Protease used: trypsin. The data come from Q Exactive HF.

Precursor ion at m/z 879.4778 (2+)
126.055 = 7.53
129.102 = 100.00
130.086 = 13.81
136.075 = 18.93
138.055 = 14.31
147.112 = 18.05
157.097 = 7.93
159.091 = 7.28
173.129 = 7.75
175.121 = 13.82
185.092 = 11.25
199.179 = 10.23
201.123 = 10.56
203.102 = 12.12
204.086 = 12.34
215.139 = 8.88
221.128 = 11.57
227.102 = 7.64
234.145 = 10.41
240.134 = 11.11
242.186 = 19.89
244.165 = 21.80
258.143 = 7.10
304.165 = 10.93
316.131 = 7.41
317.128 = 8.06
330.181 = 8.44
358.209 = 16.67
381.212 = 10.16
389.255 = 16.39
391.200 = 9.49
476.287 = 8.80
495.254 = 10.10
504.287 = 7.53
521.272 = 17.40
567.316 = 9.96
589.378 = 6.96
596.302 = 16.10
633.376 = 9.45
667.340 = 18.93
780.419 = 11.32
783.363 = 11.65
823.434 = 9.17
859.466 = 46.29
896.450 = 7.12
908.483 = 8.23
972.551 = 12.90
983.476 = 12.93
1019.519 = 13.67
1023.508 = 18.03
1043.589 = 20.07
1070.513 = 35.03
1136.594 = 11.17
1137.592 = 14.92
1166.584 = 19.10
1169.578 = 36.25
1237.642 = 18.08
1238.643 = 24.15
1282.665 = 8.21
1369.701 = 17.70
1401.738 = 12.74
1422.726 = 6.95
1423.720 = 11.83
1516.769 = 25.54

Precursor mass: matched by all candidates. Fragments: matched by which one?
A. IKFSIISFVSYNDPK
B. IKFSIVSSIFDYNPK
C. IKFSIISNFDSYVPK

Best fit: B
b and y ions with a match: 10 for A, 16 for B and 10 for C.

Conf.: secure
Labelled peaks: y1-H2O = 129.102 | y10 = 1169.578 | y9 = 1070.513 | y13 = 1516.769 | y2 = 244.165 | b2 = 242.186 | immonium Y = 136.075 | y1 = 147.112 | y12 = 1369.701 | y4 = 521.272 | y3 = 358.209 | b3 = 389.255 | y1-NH3 = 130.086 | y8 = 983.476 | y6 = 783.363 | b4 = 476.287 | y11 = 1282.665 | y7 = 896.450 | b5 = 589.378
Likely interfering peptide: TTMGQTLDQLATNFSK [z=2] - b2 = 203.102 | y2 = 234.145 | y3 = 381.212 | y4 = 495.254 | y5 = 596.302 | y6 = 667.340 | y7 = 780.419 | y8 = 908.483 | y9 = 1023.508 | y10 = 1136.594 | y11 = 1237.642 | y13 = 1422.726